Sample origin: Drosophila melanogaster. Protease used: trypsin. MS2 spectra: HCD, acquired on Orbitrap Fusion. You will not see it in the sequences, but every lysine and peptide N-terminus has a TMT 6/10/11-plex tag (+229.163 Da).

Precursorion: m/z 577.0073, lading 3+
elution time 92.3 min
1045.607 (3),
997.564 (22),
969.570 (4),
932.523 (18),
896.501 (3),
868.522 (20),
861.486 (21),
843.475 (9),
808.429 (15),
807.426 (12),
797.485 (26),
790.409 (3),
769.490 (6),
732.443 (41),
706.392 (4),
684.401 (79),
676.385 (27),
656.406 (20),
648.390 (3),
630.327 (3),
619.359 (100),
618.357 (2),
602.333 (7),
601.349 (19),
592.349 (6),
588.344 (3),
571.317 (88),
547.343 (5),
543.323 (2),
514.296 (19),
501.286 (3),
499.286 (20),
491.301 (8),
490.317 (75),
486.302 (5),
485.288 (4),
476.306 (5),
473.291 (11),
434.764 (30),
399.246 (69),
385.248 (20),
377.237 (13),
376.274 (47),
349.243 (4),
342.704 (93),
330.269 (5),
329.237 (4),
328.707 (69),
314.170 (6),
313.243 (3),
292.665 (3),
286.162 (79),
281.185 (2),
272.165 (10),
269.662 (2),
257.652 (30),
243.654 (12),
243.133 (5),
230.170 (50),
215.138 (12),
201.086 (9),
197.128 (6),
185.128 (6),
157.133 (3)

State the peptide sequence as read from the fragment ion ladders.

Precursor record: m/z 577.0073 | charge 3+ | neutral mass 1728.000 Da.

The y-ion series, read from the C-terminus, with a start of 19.018 (water plus a proton):
y1 376.274: +357.256 = K(+229.16)
y2 490.317: +114.043 = N
y3 619.359: +129.042 = E
y4 732.443: +113.084 = L/I
y5 861.486: +129.043 = E
y6 932.523: +71.037 = A
y7 1045.607: +113.084 = L/I
Gap from the last y ion to MH+: 683.40 = a stretch that the mass alone does not identify

Start at 1.007 (a proton) and follow the b series from the N-terminus:
b1 377.237: +376.230 = F with the terminal +229.16
b2 514.296: +137.059 = H
b3 571.317: +57.021 = G
b4 684.401: +113.084 = L/I
b5 797.485: +113.084 = L/I
b6 868.522: +71.037 = A
b7 997.564: +129.042 = E

Matched to FHGLLAEIENK, 1727.998 Da calc. The ladders do not distinguish L from I.

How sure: secure
Assigned peaks:
* 619.36 = y3+
* 342.70 = b4++
* 571.32 = b3+
* 286.16 = b3++
* 684.40 = b4+
* 490.32 = y2+
* 399.25 = b5++
* 230.17 = tag ion
* 376.27 = y1+
* 732.44 = y4+
* 257.65 = b2++
* 434.76 = b6++
* 797.49 = b5+
* 997.56 = b7+
* 861.49 = y5+
* 499.29 = b7++
* 868.52 = b6+
* 656.41 = a4+
* 514.30 = b2+
* 601.35 = y3-H2O+
* 932.52 = y6+
* 377.24 = b1+
* 215.14 = int(EI-CO)
* 473.29 = y2-NH3+
* 201.09 = int(AE)
* 843.48 = y5-H2O+
* 602.33 = y3-NH3+
* 314.17 = int(LAE)
* 185.13 = int(LA)
* 769.49 = a5+
* 243.13 = int(EI)
* 486.30 = a2+
* 349.24 = a1+
* 969.57 = a7+
* 1045.61 = y7+
* 157.13 = int(LA-CO)
* 543.32 = a3+
Looks chimeric with: VFAEMITNTDK, 3+, precursor 576.32. Ions: b2+ 476.31, y2+ 491.30, b3+ 547.34, y3+ 592.35, b4+ 676.39, y4+ 706.39, b5+ 807.43